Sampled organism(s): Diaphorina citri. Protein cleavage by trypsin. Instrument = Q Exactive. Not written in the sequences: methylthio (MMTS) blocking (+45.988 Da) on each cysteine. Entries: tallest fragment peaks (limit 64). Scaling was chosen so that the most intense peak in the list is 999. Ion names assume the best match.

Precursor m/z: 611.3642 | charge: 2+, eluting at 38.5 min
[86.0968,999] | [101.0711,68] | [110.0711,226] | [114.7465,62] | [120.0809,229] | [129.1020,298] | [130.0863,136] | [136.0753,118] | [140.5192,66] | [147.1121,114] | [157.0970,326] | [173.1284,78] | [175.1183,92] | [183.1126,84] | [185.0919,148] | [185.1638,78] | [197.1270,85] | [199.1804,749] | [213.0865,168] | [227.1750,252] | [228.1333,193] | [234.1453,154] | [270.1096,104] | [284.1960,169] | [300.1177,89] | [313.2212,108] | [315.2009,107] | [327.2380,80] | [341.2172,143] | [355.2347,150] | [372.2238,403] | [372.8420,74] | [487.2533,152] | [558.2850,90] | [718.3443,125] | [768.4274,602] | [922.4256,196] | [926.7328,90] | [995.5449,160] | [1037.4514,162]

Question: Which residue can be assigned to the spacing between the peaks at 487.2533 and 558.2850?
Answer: The distance between the peaks is 71.0317, which fits the residue mass of alanine (A), 71.0371.

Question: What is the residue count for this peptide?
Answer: 13 amino acid residues.

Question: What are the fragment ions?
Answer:
86.0968	L/I immonium
199.1804	a2
768.4274	y8
372.2238	y4
129.1020	y1-H2O
227.1750	b2
228.1333	internal-GAV
284.1960	b3
995.5449	y11
487.2533	y5
355.2347	b4
341.2172	internal-IGAV
130.0863	y1-NH3
147.1121	y1
315.2009	y3
270.1096	internal-N[Deamidated]GP
558.2850	y6
197.1270	internal-VP
327.2380	a4

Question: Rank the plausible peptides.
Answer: LIGAVPLAN[Deamidated]GPAK (prob. 99%)